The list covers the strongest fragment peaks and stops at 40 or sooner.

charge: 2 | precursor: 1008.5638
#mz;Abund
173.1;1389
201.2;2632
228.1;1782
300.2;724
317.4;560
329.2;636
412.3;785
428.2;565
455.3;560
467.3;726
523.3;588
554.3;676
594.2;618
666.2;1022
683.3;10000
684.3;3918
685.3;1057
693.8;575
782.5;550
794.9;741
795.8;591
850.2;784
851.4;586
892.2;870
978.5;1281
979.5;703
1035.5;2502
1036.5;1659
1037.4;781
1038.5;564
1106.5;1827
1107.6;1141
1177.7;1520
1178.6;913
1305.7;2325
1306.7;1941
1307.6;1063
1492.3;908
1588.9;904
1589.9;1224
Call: LGIAGITGARGLAGPPGMPGPR
Probability correct: 0.60
Could also be: n/a
Annotated peaks: y3+ at 329.2 | b5+ at 412.3 | b8+ at 683.3 | b8+ isotope at 684.3 | y12+ at 1106.5 | y12+ isotope at 1107.6 | b15+ at 1305.7 | b15+ isotope at 1306.7

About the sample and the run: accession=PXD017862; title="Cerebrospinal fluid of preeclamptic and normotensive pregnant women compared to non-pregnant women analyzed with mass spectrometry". Taxon: Homo sapiens. The study asks whether pregnancy-related proteins in cerebrospinal fluid are associated with preeclampsia. CSF collected at spinal anesthesia from preeclamptic women, normotensive pregnant women and non-pregnant women was compared by label-free proteomics. Sample details: material: cerebrospinal fluid. Peptides were produced with trypsin as the protease. Fragmentation was carried out by HCD, with Orbitrap Fusion Lumos as the instrument. Fragment masses are of low resolution, good to about 0.5 m/z.